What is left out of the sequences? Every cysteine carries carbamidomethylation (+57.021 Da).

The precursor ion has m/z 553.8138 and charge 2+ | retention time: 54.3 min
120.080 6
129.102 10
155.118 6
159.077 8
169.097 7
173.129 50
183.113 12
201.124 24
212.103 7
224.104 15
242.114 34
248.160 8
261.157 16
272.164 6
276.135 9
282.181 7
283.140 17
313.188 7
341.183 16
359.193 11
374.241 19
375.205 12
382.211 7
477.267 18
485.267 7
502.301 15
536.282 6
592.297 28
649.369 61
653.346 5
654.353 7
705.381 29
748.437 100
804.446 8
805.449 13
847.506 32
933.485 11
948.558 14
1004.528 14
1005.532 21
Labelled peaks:
y2 +NK	261.157
y3 +L	374.241
y4 +Q	502.301
y5 +F	649.369
y6 +V	748.437
y7 +V	847.506
y8 +T	948.558
b2 +AS	159.077
b4 +TV	359.193
y1-H2O	129.102
b3-H2O	242.114
b4-H2O	341.183
TV-CO internal	173.129
TV-H2O internal	183.113
TV internal	201.124
FQ internal	276.135
VFQ internal	375.205
imm. F	120.080
Candidate peptides: {"ASTVVFQLNK": "secure, 99%"}
Calculated monoisotopic mass: 1105.6132 Da; Share of listed intensity explained: 64%; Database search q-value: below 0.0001; Protein match: Periplasmic oligopeptide-binding protein (oppA, A0A0D8FXN5); Protein positions: 181-190; Peptide ends: one end was not made by the enzyme

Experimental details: Sampled organism(s): Ferrimicrobium acidiphilum DSM 19497. Sample conditions: strain: DSM 19497; material: cells. Digested with trypsin. How were the spectra acquired? On Orbitrap Fusion, using HCD.